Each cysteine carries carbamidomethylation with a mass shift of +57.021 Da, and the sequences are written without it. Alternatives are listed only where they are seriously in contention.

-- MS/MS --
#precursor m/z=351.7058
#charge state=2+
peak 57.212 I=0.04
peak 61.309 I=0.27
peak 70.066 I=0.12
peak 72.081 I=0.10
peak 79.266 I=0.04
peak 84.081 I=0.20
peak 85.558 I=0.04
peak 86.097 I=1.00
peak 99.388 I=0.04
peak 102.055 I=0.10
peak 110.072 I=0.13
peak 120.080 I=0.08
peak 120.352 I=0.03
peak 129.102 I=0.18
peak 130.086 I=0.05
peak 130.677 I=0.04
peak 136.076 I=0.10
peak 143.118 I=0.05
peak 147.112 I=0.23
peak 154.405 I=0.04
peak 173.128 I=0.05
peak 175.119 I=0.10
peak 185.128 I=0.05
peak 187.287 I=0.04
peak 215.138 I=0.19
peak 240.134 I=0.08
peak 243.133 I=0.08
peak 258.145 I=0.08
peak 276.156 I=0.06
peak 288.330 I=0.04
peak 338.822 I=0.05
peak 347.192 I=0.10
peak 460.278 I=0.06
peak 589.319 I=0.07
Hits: {"LEIAGTV": "75%"}
Ions assigned: [(276.156, "y3"), (347.192, "y4"), (460.278, "y5"), (589.319, "y6"), (243.133, "b2"), (258.145, "y3-H2O"), (215.138, "a2"), (185.128, "int(IA)"), (72.081, "immonium V"), (86.097, "immonium L/I"), (102.055, "immonium E")]

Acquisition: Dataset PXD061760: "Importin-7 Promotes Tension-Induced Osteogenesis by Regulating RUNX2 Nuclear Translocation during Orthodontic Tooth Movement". Material from Rattus norvegicus was analysed. Conditions of this sample: material: bone marrow mesenchymal stem cells (lysate); pull-down: anti-IPO7 antibody; extract: immunoprecipitate. The protein sample was treated with trypsin for digestion. Instrument used: Q Exactive. Fragment peaks have been charge-reduced to 1+ wherever their charge could be determined.